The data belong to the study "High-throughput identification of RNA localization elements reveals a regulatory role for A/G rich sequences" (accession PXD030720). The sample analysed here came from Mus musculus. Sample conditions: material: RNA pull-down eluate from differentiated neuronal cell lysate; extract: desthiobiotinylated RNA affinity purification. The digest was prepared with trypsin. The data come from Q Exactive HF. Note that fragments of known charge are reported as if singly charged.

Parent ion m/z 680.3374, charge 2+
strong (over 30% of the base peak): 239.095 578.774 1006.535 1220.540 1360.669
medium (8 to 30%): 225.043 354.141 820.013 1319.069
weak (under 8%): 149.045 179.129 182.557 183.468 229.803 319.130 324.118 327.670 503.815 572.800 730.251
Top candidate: DTHPGEPEKPPR (0.60)
Peak annotations: {"y9+": 1006.535, "b3+": 354.141, "b6++": 319.130}